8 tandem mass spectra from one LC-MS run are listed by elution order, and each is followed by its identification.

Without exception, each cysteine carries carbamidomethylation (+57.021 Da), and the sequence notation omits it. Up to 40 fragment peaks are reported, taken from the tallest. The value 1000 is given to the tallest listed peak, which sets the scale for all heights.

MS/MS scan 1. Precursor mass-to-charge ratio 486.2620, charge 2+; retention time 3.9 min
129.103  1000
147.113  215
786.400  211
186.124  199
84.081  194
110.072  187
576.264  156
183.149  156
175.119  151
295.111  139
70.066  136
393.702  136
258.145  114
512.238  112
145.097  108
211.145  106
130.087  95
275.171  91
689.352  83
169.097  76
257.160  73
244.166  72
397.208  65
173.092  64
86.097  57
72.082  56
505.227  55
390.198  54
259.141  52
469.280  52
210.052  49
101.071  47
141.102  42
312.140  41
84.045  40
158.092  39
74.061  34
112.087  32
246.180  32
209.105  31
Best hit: GKPLADDQK
P(correct): 0.99
Annotated peaks:
129.103  1000 y1-H2O
147.113  215 y1
786.400  211 y7
186.124  199 b2
84.081  194 immonium K-NH3
110.072  187 none
576.264  156 y5
183.149  156 none
175.119  151 none
295.111  139 none
70.066  136 immonium P
393.702  136 y7²⁺
258.145  114 y2-NH3
512.238  112 int. PLADD
145.097  108 none
211.145  106 none
130.087  95 y1-NH3
275.171  91 y2
689.352  83 y6
169.097  76 b2-NH3
257.160  73 y2-H2O
244.166  72 none
397.208  65 int. PLAD
173.092  64 none
86.097  57 immonium L/I
72.082  56 none
505.227  55 y4
390.198  54 y3
259.141  52 none
469.280  52 none
210.052  49 none
101.071  47 immonium Q
141.102  42 none
312.140  41 none
84.045  40 immonium Q-NH3
158.092  39 none
74.061  34 none
112.087  32 none
246.180  32 none
209.105  31 none

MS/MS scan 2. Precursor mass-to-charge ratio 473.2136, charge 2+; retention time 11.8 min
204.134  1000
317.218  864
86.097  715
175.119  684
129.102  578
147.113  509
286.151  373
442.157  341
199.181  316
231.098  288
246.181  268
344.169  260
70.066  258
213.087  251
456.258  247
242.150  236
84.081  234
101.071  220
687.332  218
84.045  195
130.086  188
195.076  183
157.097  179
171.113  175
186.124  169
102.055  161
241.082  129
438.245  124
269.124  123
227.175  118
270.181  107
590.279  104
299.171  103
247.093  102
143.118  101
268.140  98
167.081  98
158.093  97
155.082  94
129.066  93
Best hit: EEPDNDVK
P(correct): 0.99
Annotated peaks:
204.134  1000 none
317.218  864 none
86.097  715 none
175.119  684 none
129.102  578 y1-H2O
147.113  509 y1
286.151  373 none
442.157  341 int. PDND
199.181  316 none
231.098  288 a2
246.181  268 y2
344.169  260 y6²⁺
70.066  258 immonium P
213.087  251 none
456.258  247 none
242.150  236 none
84.081  234 immonium K-NH3
101.071  220 none
687.332  218 y6
84.045  195 immonium E-H2O
130.086  188 y1-NH3
195.076  183 none
157.097  179 none
171.113  175 none
186.124  169 none
102.055  161 a1
241.082  129 b2-H2O
438.245  124 none
269.124  123 none
227.175  118 none
270.181  107 none
590.279  104 y5
299.171  103 none
247.093  102 none
143.118  101 none
268.140  98 none
167.081  98 none
158.093  97 none
155.082  94 none
129.066  93 none

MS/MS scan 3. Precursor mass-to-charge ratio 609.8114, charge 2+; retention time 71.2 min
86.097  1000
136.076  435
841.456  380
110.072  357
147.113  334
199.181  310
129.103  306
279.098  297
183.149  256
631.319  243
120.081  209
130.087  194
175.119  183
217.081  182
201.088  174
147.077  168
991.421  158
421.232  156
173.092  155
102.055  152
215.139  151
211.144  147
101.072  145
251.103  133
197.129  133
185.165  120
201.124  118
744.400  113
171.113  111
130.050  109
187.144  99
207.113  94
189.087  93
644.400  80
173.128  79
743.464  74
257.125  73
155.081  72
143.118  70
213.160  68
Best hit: YDVPINASPSR
P(correct): 0.99
Annotated peaks:
86.097  1000 immonium L/I
136.076  435 immonium Y
841.456  380 y8
110.072  357 none
147.113  334 none
199.181  310 none
129.103  306 none
279.098  297 b2
183.149  256 none
631.319  243 y6
120.081  209 none
130.087  194 none
175.119  183 y1
217.081  182 none
201.088  174 none
147.077  168 none
991.421  158 none
421.232  156 y8²⁺
173.092  155 none
102.055  152 none
215.139  151 none
211.144  147 none
101.072  145 none
251.103  133 a2
197.129  133 none
185.165  120 none
201.124  118 none
744.400  113 y7
171.113  111 none
130.050  109 none
187.144  99 none
207.113  94 none
189.087  93 none
644.400  80 none
173.128  79 none
743.464  74 none
257.125  73 none
155.081  72 none
143.118  70 none
213.160  68 none

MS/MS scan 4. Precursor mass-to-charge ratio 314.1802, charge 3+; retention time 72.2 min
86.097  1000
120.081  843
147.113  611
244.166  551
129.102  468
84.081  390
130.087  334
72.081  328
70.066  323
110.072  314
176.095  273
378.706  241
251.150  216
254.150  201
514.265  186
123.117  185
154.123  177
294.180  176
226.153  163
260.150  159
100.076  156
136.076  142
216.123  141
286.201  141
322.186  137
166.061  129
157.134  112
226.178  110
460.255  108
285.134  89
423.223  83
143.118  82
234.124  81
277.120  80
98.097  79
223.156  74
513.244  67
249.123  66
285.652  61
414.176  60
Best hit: ALHFEVPK
P(correct): 0.99
Annotated peaks:
86.097  1000 immonium L/I
120.081  843 immonium F
147.113  611 y1
244.166  551 y2
129.102  468 y1-H2O
84.081  390 immonium K-NH3
130.087  334 y1-NH3
72.081  328 immonium V
70.066  323 immonium P
110.072  314 immonium H
176.095  273 none
378.706  241 y6²⁺
251.150  216 int. LH
254.150  201 none
514.265  186 none
123.117  185 none
154.123  177 none
294.180  176 none
226.153  163 none
260.150  159 none
100.076  156 none
136.076  142 none
216.123  141 none
286.201  141 none
322.186  137 b3
166.061  129 none
157.134  112 a2
226.178  110 none
460.255  108 none
285.134  89 int. HF
423.223  83 none
143.118  82 none
234.124  81 none
277.120  80 int. FE
98.097  79 none
223.156  74 int. LH-CO
513.244  67 int. HFEV
249.123  66 int. FE-CO
285.652  61 none
414.176  60 int. HFE

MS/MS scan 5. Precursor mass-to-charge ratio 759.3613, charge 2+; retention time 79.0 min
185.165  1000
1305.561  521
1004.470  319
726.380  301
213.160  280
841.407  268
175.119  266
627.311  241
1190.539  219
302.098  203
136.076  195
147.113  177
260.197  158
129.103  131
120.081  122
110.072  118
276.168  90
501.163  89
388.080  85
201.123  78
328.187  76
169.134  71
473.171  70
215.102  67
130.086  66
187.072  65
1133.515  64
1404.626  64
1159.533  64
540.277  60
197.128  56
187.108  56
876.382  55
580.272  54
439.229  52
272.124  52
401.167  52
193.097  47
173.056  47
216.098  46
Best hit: IVDGEYDVSTYTR
P(correct): 0.99
Annotated peaks:
185.165  1000 a2
1305.561  521 y11
1004.470  319 y8
726.380  301 y6
213.160  280 b2
841.407  268 y7
175.119  266 y1
627.311  241 y5
1190.539  219 y10
302.098  203 int. DGE
136.076  195 immonium Y
147.113  177 none
260.197  158 none
129.103  131 none
120.081  122 none
110.072  118 none
276.168  90 y2
501.163  89 none
388.080  85 none
201.123  78 none
328.187  76 b3
169.134  71 none
473.171  70 none
215.102  67 int. VD
130.086  66 none
187.072  65 int. GE
1133.515  64 y9
1404.626  64 y12
1159.533  64 none
540.277  60 y4
197.128  56 none
187.108  56 int. VS
876.382  55 none
580.272  54 none
439.229  52 y3
272.124  52 int. VDG
401.167  52 int. VDGE
193.097  47 none
173.056  47 int. DG
216.098  46 none

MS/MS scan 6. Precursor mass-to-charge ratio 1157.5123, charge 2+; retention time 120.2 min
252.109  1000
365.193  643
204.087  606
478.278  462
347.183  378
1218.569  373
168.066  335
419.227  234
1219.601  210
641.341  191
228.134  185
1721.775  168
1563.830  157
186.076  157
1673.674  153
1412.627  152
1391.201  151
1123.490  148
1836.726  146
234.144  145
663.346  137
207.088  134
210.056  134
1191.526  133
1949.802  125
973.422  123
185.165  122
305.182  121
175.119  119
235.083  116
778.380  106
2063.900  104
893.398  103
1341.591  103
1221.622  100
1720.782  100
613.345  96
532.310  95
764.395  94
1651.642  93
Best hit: HNILYGCDFATEDDMLNASK
P(correct): 0.99
Annotated peaks:
252.109  1000 b2
365.193  643 b3
204.087  606 none
478.278  462 b4
347.183  378 b3-H2O
1218.569  373 none
168.066  335 none
419.227  234 y4
1219.601  210 none
641.341  191 b5
228.134  185 int. NI
1721.775  168 none
1563.830  157 none
186.076  157 none
1673.674  153 y15
1412.627  152 none
1391.201  151 none
1123.490  148 y10
1836.726  146 y16
234.144  145 y2
663.346  137 y6
207.088  134 none
210.056  134 none
1191.526  133 b10
1949.802  125 y17
973.422  123 b8
185.165  122 none
305.182  121 y3
175.119  119 none
235.083  116 b2-NH3
778.380  106 y7
2063.900  104 none
893.398  103 y8
1341.591  103 y12
1221.622  100 none
1720.782  100 none
613.345  96 a5
532.310  95 y5
764.395  94 none
1651.642  93 b14

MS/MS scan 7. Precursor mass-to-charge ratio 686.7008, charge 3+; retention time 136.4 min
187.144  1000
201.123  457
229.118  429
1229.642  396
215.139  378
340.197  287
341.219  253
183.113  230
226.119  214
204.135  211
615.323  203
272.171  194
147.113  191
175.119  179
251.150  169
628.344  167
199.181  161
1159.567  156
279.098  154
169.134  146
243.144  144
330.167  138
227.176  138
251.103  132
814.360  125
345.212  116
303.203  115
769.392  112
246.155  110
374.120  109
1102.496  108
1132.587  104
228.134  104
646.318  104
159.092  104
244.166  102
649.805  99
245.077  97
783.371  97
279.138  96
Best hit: LDSSALNKPPEEVFDIVGK
P(correct): 0.90
Annotated peaks:
187.144  1000 none
201.123  457 a2
229.118  429 b2
1229.642  396 y11
215.139  378 none
340.197  287 int. NKP
341.219  253 none
183.113  230 none
226.119  214 none
204.135  211 y2
615.323  203 y11²⁺
272.171  194 none
147.113  191 y1
175.119  179 none
251.150  169 none
628.344  167 none
199.181  161 none
1159.567  156 none
279.098  154 none
169.134  146 none
243.144  144 none
330.167  138 none
227.176  138 none
251.103  132 none
814.360  125 none
345.212  116 none
303.203  115 y3
769.392  112 none
246.155  110 none
374.120  109 none
1102.496  108 none
1132.587  104 y10
228.134  104 none
646.318  104 none
159.092  104 none
244.166  102 none
649.805  99 none
245.077  97 none
783.371  97 none
279.138  96 none

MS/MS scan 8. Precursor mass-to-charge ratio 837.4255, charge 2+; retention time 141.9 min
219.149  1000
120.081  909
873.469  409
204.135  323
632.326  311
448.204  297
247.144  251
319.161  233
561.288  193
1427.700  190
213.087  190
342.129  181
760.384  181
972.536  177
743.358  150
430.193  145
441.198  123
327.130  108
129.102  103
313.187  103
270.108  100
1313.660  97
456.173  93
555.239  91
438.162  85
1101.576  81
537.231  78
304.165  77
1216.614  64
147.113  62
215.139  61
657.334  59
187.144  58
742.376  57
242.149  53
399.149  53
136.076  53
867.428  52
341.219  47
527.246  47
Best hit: FVGGPDEVLQAIEDGK
P(correct): 0.99
Annotated peaks:
219.149  1000 a2
120.081  909 immonium F
873.469  409 y8
204.135  323 y2
632.326  311 y6
448.204  297 y4
247.144  251 b2
319.161  233 y3
561.288  193 y5
1427.700  190 y14
213.087  190 int. PD
342.129  181 int. PDE
760.384  181 y7
972.536  177 y9
743.358  150 y7-NH3
430.193  145 y4-H2O
441.198  123 int. PDEV
327.130  108 int. GGPD
129.102  103 y1-H2O
313.187  103 int. LQA
270.108  100 int. GPD
1313.660  97 y12
456.173  93 none
555.239  91 none
438.162  85 none
1101.576  81 y10
537.231  78 none
304.165  77 b3
1216.614  64 y11
147.113  62 y1
215.139  61 none
657.334  59 y12²⁺
187.144  58 none
742.376  57 y7-H2O
242.149  53 int. LQ
399.149  53 int. GPDE
136.076  53 none
867.428  52 none
341.219  47 int. VLQ
527.246  47 none

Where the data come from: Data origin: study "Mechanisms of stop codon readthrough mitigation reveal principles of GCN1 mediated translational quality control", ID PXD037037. The study covers Caenorhabditis elegans and Homo sapiens. Worm lysates were used for GFP-Trap or UV-crosslinked biotinylated-probe mRNA pull-down. Bound proteins were digested on-bead with the iST kit (trypsin) and measured label-free on a Q Exactive HF. The digestion used trypsin. Acquisition: HCD on Q Exactive HF.